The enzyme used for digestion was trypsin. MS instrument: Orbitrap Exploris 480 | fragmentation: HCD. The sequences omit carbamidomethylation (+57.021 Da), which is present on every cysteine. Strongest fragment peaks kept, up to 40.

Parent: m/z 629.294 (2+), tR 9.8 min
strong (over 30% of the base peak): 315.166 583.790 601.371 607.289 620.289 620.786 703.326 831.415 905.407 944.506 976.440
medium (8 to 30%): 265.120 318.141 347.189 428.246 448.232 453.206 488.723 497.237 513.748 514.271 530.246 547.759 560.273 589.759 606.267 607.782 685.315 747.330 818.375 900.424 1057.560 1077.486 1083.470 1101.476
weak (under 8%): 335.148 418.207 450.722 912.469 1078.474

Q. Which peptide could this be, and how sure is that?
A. YTASACRICR
Confidence in the match: 99%
Alternative assignments: nothing close

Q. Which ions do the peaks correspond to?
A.
  620.79 p-NH3++
  620.29 p-H2O++
  976.44 y(8)-NH3
  905.41 y(7)-NH3
  818.38 y(6)-NH3
  265.12 b(2)
  1083.47 b(9)
  1077.49 y(9)-NH3
  318.14 b(3)-H2O
  747.33 y(5)-NH3
  497.24 y(8)++
  488.72 y(8)-NH3++
  448.23 y(3)
  453.21 y(7)-NH3++
  547.76 y(9)++
  335.15 y(2)
  418.21 y(6)++
Probable co-eluting peptide: SNIIKPGSDAEK (2+, m/z 629.84): b(3) 315.17, y(3) 347.19, b(4) 428.25, y(6) 606.27, y(7) 703.33, y(8) 831.42, b(9) 912.47, y(9) 944.51